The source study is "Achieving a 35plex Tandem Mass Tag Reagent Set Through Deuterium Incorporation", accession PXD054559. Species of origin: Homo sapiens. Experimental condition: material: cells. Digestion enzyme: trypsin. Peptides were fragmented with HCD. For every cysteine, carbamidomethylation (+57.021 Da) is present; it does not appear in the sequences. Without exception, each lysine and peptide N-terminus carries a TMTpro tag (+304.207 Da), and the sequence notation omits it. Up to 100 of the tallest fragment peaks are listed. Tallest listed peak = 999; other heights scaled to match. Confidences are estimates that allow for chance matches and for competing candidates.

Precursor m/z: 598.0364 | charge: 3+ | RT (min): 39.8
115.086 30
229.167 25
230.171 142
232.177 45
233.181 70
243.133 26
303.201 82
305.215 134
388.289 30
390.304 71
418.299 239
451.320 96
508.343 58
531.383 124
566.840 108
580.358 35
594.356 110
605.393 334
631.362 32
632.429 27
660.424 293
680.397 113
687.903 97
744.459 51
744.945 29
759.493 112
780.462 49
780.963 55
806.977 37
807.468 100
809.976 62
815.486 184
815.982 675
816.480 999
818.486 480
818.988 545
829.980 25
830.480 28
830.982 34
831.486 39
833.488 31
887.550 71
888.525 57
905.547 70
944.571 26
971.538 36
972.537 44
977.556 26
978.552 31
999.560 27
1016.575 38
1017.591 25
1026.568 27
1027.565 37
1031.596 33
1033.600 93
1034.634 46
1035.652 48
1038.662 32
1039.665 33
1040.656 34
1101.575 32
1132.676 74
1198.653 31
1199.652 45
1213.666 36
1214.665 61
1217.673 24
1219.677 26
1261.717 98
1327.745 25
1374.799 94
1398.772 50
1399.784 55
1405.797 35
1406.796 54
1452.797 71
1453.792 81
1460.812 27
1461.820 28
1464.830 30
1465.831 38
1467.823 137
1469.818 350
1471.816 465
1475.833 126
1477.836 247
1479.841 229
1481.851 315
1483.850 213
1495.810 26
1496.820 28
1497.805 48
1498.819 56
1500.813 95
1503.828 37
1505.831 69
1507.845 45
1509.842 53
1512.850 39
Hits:
* LLEVQGSRPGK: 99%
Mass error: +0.6 ppm | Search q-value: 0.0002 | Protein match: Serine/threonine-protein phosphatase PP1-alpha catalytic subunit (PPP1CA, P62136) | Position in protein: 16-26 | Taxon: Homo sapiens | Precursor neutral mass: 1791.087 Da
What each peak is:
y3++ 303.201
whole tag 305.215
a1 390.304
b1 418.299
y1 451.320
y2 508.343
b2 531.383
y8++ 566.840
b8++ 594.356
y3 605.393
y9++ 631.362
a3 632.429
b3 660.424
y10++ 687.903
b4 759.493
b5 887.550
y6-NH3 888.525
y6 905.547
b6 944.571
y7-NH3 1016.575
b7 1031.596
y7 1033.600
y8 1132.676
y9 1261.717
y10 1374.799